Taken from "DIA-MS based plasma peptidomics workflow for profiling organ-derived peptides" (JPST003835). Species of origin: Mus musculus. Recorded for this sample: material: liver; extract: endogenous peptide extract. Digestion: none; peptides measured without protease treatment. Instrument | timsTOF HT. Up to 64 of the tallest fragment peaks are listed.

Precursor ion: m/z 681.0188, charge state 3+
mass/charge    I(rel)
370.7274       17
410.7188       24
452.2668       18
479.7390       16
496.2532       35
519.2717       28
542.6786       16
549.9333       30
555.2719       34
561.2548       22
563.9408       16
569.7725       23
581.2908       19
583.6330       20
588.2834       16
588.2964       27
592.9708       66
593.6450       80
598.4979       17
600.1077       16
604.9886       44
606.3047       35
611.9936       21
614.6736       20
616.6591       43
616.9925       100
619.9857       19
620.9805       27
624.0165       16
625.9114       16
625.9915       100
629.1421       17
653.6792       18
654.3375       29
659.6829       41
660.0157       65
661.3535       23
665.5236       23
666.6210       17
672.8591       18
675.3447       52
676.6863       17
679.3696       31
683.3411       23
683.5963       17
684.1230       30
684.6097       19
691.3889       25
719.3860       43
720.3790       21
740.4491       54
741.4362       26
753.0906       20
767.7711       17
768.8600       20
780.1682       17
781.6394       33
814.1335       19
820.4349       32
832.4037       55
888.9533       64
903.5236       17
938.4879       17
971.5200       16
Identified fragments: 740.4491 y6, 370.7274 y6(2+), 903.5236 y7, 452.2668 y7(2+), 519.2717 b4, 606.3047 b5, 719.3860 b6, 820.4349 b7, 410.7188 b7(2+), 496.2532 b9(2+), 569.7725 b10(2+), 832.4037 b14(2+), 888.9533 b15(2+), 938.4879 b16(2+), 588.2834 b5-H2O, 561.2548 b10-NH3(2+), 691.3889 a6, 659.6829 precursor-CH4SO(3+), 675.3447 precursor-NH3(3+), 660.0157 precursor-CH4SO(3+) M+1
Sequence: RSQFSLTNGM[Oxidation]YPHKLVF
Estimated probability: 0.99
Modifications: oxidation on M10
Elemental formula: C93H141N25O25S
Precursor mass error: +4.6 ppm
Bond coverage: 10 of 16
Order not fixed by the main ion series: R1-F4, N8-G9, P12-K14